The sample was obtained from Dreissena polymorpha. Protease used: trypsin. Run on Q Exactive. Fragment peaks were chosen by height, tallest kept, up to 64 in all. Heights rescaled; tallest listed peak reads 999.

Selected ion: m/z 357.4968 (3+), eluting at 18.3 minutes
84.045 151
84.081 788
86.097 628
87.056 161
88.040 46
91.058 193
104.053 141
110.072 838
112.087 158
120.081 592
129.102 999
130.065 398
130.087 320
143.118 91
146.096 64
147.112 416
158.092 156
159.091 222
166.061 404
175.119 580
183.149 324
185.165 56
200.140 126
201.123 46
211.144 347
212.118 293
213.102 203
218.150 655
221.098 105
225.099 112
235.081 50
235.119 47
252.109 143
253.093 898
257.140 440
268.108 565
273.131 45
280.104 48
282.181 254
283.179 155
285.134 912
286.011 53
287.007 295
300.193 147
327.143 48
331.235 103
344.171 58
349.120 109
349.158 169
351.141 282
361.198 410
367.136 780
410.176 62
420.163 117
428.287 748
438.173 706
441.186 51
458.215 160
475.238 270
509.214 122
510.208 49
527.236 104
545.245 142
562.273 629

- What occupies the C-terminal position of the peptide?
  R, that is, arginine.

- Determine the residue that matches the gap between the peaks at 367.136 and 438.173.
  The step is 71.037; alanine (A) has residue mass 71.037 and matches it.

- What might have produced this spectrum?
  DHNAASNWR
Match confidence: 99%

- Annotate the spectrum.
  m/z 87.06: Imm-N
m/z 88.04: a1
m/z 110.07: Imm-H
m/z 112.09: Imm-R-NH3
m/z 158.09: y1-NH3
m/z 159.09: Imm-W
m/z 175.12: y1
m/z 225.10: a2
m/z 235.08: b2-H2O
m/z 253.09: b2
m/z 344.17: y2-NH3
m/z 361.20: y2
m/z 367.14: b3
m/z 410.18: a4
m/z 420.16: b4-H2O
m/z 438.17: b4
m/z 458.22: y3-NH3
m/z 475.24: y3
m/z 509.21: b5
m/z 545.25: y4-NH3
m/z 562.27: y4

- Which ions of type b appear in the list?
  b2, b3, b4 and b5.

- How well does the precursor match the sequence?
  Calculation gives m/z 357.4969, hence an error of -0.4 ppm.